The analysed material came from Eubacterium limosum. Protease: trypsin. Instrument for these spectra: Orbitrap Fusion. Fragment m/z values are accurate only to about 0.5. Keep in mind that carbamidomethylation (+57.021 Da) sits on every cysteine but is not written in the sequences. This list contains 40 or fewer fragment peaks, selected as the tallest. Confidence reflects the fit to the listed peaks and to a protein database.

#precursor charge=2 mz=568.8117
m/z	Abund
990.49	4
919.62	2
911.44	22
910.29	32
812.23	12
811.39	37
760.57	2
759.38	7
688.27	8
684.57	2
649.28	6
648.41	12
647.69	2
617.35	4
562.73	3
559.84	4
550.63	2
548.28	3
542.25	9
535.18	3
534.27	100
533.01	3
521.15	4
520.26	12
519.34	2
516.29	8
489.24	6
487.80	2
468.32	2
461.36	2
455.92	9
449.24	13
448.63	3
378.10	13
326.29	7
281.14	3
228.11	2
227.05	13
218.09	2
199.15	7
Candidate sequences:
1. LLVYQAACAK | 99%
Modified residues: only the fixed ones | Calculated monoisotopic mass: 1135.6060 Da | Precursor error: +2.5 ppm | Explained intensity: 62% | Cleavages seen: 8 of 9 | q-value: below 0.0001 | Order not fixed by the main ion series: none
Peak annotations:
199.15	a2+
218.09	y2+
227.05	b2+
326.29	b3+
378.10	y3+
449.24	y4+
455.92	y8++
461.36	a4+
489.24	b4+
520.26	y5+
521.15	y5+ 13C
559.84	precursor-H2O++
617.35	b5+
648.41	y6+
649.28	y6+ 13C
688.27	b6+
759.38	b7+
760.57	b7+ 13C
811.39	y7+
812.23	y7+ 13C
910.29	y8+
911.44	y8+ 13C
919.62	b8+
990.49	b9+